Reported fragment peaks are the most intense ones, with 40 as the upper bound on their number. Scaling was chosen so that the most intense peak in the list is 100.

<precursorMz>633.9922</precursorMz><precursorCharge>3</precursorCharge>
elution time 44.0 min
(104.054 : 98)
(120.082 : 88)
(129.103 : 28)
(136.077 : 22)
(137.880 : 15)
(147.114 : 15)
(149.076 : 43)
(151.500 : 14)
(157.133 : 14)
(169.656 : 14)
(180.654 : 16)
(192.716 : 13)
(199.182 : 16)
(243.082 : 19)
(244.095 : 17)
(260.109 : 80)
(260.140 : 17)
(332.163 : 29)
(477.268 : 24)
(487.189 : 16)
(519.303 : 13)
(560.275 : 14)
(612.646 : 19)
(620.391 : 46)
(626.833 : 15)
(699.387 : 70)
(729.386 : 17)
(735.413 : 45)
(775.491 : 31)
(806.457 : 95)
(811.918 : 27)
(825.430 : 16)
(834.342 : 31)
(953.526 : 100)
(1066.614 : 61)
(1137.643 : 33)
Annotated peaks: 147.11 y(1); 620.39 y(5); 735.41 y(6); 806.46 y(7); 953.53 y(8); 477.27 y(8)++; 1066.61 y(9); 1137.64 y(10); 699.39 y(12)++; 260.11 b(2); 834.34 b(7); 129.10 y(1)-H2O; 811.92 y(14)-H2O++; 243.08 b(2)-NH3; 244.10 int QD; 332.16 int PYA; 104.05 M immonium; 120.08 F immonium; 136.08 Y immonium
Candidates:
1. MQQDPYALFADFVARK, probability 99%
Formula: C87H130N22O24S
Monoisotopic mass: 1898.9349 Da
Intensity explained: 75%
Bond coverage: 9 of 15
From protein: Ferric uptake regulation protein (C3Y92_01640, A0A4P6HFW9)
Position in protein: 1-16

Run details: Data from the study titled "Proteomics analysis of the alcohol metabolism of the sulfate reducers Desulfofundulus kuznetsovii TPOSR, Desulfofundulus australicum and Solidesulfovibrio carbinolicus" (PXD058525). Sample conditions: material: cells; genotype: wild type; treatment: electron donor: methanol; dose: 20 mM; medium: sulfate basal medium with cobalt and vitamin B12; time: mid-exponential phase. Cleavage enzyme: trypsin. Fragment spectra were generated by HCD and measured on Orbitrap Exploris 480.